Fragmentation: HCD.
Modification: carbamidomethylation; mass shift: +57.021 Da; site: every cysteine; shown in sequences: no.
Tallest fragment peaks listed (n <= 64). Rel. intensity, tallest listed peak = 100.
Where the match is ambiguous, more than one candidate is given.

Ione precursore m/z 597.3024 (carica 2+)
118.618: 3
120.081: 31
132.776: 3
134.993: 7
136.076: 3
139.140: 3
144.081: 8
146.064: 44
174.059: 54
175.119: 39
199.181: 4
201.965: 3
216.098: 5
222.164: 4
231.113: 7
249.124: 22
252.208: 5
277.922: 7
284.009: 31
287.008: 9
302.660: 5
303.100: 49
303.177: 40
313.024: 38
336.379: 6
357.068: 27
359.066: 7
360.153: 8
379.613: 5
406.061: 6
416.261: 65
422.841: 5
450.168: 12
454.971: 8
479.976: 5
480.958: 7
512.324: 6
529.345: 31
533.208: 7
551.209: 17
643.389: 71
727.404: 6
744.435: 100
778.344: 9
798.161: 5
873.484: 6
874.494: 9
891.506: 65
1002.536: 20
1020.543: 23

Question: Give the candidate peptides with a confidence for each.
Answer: (+42.01)-MEFTNILQR (prob. 0.99)

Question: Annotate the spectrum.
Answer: 120.081 [immonium F], 146.064 [a1+], 174.059 [b1+], 175.119 [y1+], 216.098 [internal TN], 231.113 [internal FT-H2O], 249.124 [internal FT], 303.100 [b2+], 303.177 [y2+], 416.261 [y3+], 450.168 [b3+], 512.324 [y4-NH3+], 529.345 [y4+], 533.208 [b4-H2O+], 551.209 [b4+], 643.389 [y5+], 727.404 [y6-NH3+], 744.435 [y6+], 778.344 [b6+], 873.484 [y7-H2O+], 891.506 [y7+], 1002.536 [y8-H2O+], 1020.543 [y8+]

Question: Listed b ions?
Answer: b1, b2, b3, b4 and b6.

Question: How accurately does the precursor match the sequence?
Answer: Computed m/z 597.3028, giving -0.7 ppm error.

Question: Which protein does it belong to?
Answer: Extracellular sulfatase Sulf-1 (SULF1, Q8IWU6), residues 272 to 280.